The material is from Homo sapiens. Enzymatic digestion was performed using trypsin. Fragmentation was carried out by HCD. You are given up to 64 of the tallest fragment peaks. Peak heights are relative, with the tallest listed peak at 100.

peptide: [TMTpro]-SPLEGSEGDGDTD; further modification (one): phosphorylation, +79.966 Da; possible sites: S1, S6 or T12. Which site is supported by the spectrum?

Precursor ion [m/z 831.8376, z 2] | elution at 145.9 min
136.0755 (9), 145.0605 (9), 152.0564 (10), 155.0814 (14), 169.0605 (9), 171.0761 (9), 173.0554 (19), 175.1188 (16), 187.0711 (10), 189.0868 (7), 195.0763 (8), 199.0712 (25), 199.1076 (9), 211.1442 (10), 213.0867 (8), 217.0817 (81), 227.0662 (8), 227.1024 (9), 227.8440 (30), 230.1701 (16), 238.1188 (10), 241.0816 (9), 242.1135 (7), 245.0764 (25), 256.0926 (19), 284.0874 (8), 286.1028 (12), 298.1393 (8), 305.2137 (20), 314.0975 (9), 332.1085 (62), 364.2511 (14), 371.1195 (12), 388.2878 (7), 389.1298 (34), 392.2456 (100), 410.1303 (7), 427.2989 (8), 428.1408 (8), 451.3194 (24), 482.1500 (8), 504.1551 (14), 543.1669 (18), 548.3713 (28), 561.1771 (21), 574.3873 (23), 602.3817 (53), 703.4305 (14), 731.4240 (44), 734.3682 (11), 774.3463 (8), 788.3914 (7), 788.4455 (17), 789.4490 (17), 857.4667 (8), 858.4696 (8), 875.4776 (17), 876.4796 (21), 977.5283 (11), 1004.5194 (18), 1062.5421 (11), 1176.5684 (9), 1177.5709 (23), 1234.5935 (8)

The modification resides on T12; written in full, [TMTpro]-SPLEGSEGDGDT[Phospho]D. When tested against b6 at 875.4776, b7 at 1004.5194 and b9 at 1176.5684, the placement at T12 holds and the placement at S6 does not. Placement on T12 fits b1 at 392.2456, b3 at 602.3817 and b4 at 731.4240; placement on S1 does not.

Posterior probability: 99%
Annotation: b1 at 392.25, y2-H3PO4 at 217.08, y3-H3PO4 at 332.11, b3 at 602.38, b4 at 731.42, y4-H3PO4 at 389.13, a3 at 574.39, y6-H3PO4 at 561.18, whole tag at 305.21, internal GD at 173.06, b7 at 1004.52, b6 at 875.48, b5 at 788.45, a1 at 364.25, y5-H3PO4 at 504.16, a4 at 703.43, internal EG at 187.07, internal PL at 211.14, internal GS at 145.06, internal EG-H2O at 169.06, b9 at 1176.57, b6-H2O isotope at 858.47, b6-H2O at 857.47